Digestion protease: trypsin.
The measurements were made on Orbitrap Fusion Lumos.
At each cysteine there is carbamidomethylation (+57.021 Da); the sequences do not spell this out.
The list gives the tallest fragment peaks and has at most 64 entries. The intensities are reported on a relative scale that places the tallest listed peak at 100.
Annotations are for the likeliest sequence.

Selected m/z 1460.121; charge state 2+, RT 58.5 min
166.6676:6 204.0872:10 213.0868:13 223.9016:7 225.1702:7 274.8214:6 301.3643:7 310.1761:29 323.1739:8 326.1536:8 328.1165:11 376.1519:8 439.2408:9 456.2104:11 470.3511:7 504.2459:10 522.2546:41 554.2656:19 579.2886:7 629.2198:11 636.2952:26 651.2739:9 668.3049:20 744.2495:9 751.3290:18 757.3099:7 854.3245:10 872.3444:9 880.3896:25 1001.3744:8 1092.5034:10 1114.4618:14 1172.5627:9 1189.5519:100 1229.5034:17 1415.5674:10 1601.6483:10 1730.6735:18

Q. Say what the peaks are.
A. y10 = 1189.55 | y4 = 522.25 | y2 = 310.18 | y5 = 636.30 | int(PPMIDN) = 668.30 | int(PPMID) = 554.27 | b14 = 1730.67 | y6 = 751.33 | b10 = 1229.50 | b9 = 1114.46 | int(PD) = 213.09 | int(PDD) = 328.12 | int(PDDWD) = 629.22 | b4 = 456.21 | b13 = 1601.65 | y9 = 1092.50 | y4-H2O = 504.25 | b7-H2O = 854.32 | b12 = 1415.57 | int(PPMI) = 439.24 | int(PDDWDD) = 744.25 | b7 = 872.34 | int(PPM) = 326.15 | b3-H2O = 323.17 | b8 = 1001.37 | int(PDY) = 376.15 | b6 = 757.31

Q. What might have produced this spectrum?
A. KPDDWDDEIDGEWEPPMIDNPDYK (0.99)

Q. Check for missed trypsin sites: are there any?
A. There are none.

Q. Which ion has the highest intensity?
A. The annotation at m/z 1189.5519 is y10, which stands for the last 10 residues (PPMIDNPDYK), charge 1+.

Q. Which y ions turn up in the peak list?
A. y2, y4, y5, y6, y9 and y10.

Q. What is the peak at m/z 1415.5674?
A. The ion b12 accounts for m/z 1415.5674: the first 12 residues (KPDDWDDEIDGE), charge 1+.